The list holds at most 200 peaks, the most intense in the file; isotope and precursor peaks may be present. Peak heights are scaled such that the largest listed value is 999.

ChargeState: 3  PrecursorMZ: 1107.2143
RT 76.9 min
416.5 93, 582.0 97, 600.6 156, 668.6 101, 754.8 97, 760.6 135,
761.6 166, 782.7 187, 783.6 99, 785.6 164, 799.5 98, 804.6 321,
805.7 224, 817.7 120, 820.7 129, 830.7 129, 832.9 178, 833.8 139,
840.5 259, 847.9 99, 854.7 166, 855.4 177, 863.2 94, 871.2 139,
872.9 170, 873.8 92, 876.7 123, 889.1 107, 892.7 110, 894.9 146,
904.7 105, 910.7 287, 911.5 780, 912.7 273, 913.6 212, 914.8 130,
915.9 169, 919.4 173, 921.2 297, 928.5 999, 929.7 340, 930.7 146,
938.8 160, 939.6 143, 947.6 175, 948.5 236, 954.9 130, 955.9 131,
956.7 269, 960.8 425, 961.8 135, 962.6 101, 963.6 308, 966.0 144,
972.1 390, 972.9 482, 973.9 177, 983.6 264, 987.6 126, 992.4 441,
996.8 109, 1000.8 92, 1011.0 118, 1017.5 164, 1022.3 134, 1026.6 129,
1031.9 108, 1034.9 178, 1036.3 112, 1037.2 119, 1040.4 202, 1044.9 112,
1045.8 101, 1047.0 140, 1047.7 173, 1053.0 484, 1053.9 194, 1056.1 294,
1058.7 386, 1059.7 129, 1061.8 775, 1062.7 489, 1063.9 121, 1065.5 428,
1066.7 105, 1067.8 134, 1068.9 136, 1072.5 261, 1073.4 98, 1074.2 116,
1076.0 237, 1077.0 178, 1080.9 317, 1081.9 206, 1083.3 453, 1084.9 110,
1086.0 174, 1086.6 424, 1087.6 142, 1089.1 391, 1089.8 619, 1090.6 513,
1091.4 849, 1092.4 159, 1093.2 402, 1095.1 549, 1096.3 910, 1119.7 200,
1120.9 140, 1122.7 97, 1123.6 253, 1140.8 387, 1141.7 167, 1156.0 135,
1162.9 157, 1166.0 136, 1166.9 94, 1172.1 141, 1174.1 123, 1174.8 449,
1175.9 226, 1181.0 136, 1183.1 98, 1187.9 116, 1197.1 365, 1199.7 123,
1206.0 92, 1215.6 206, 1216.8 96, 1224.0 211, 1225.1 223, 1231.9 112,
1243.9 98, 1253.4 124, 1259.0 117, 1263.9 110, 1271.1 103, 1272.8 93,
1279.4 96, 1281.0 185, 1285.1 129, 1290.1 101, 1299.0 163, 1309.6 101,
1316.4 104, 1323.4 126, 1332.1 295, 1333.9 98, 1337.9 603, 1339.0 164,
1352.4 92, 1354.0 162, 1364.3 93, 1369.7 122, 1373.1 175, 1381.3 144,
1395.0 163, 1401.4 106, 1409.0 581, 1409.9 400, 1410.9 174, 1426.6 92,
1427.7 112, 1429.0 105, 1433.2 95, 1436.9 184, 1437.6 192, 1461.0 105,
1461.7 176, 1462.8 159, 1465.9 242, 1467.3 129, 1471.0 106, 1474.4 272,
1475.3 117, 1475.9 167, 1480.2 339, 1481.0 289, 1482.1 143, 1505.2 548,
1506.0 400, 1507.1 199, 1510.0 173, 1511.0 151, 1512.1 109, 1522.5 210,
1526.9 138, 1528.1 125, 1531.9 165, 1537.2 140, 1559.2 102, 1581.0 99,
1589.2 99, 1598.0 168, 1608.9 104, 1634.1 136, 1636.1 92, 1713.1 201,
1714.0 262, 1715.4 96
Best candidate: (cam)-QREEQAEPDGTEVADKAAYLTSLNSADLLK 30%; else QRE(cam)EQAEPDGTEVADKAAYLTSLNSADLLK 10%; else QREE(cam)QAEPDGTEVADKAAYLTSLNSADLLK 10%; else QREEQAE(cam)PDGTEVADKAAYLTSLNSADLLK 5%
The peaks do not settle the modification site.
Neutral mass: 3318.621 Da
Ions assigned for the leading candidate: y7 = 760.6, b6 = 799.5, y15^2 = 804.6, b7-17 = 911.5, b7 = 928.5, b7+i = 929.7, b17^2 = 956.7, y9 = 960.8, y9+i = 961.8, b18^2 = 992.4, b29^3 = 1058.7, y10 = 1061.8, y10+i = 1062.7, b9-17 = 1123.6, y11 = 1174.8, y11+i = 1175.9, y23^2 = 1197.1, y12 = 1337.9, y12+i = 1339.0, b25^2 = 1381.3, y13 = 1409.0, y13+i = 1409.9, b12 = 1427.7, b27^2 = 1474.4, b13 = 1526.9

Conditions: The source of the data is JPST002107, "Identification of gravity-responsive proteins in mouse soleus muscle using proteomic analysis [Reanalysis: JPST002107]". organism=Mus musculus. Experimental condition: strain: C57BL/6J; material: soleus muscle; treatment: hindlimb unloading. Enzyme: trypsin. MS/MS acquired on LTQ Orbitrap Elite. Low-resolution MS/MS; allow 0.5 m/z on fragment masses.